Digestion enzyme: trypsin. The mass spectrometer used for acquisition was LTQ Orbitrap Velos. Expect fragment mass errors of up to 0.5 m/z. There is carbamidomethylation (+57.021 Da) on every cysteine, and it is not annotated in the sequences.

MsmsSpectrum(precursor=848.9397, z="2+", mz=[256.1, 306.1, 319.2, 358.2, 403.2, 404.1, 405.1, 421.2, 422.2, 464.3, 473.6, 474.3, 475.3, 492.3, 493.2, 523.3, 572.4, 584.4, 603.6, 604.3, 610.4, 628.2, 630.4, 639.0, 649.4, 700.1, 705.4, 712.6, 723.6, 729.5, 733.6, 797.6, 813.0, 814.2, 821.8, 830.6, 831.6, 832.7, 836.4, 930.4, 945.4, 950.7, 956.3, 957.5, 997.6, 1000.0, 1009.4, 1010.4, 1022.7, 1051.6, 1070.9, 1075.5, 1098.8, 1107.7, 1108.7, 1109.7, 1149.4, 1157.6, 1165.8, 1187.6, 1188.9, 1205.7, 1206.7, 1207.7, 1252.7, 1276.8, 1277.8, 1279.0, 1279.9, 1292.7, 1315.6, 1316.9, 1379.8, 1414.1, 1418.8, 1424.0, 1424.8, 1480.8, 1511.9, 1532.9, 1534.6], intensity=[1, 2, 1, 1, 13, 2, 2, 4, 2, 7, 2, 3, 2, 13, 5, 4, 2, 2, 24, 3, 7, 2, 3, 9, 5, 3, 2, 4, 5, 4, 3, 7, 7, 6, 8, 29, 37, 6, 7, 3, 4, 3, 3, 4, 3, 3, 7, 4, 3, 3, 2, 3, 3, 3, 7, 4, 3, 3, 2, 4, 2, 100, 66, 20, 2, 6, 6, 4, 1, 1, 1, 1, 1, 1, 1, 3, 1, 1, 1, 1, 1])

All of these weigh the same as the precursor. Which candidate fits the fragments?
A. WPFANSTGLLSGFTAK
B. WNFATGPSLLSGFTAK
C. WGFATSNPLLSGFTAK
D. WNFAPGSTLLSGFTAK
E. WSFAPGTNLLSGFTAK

E
b and y ions matched to peaks: 6 for A, 5 for B, 5 for C, 5 for D and 17 for E.

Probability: 99%
Identified fragments:
m/z 403.2: b3-H2O
m/z 404.1: b3-H2O M+1
m/z 421.2: b3
m/z 422.2: b3 M+1
m/z 464.3: a4
m/z 474.3: b4-H2O
m/z 492.3: b4
m/z 493.2: b4 M+1
m/z 523.3: y5
m/z 603.6: y12(2+)
m/z 610.4: y6
m/z 628.2: b6-H2O
m/z 639.0: y13(2+)
m/z 705.4: y7-H2O
m/z 712.6: y14(2+)
m/z 723.6: y7
m/z 729.5: b7-H2O
m/z 950.7: y9
m/z 957.5: b9-NH3
m/z 1051.6: y10
m/z 1108.7: y11
m/z 1109.7: y11 M+1
m/z 1157.6: b11-NH3
m/z 1187.6: y12-H2O
m/z 1205.7: y12
m/z 1206.7: y12 M+1
m/z 1276.8: y13
m/z 1277.8: y13 M+1
m/z 1424.0: y14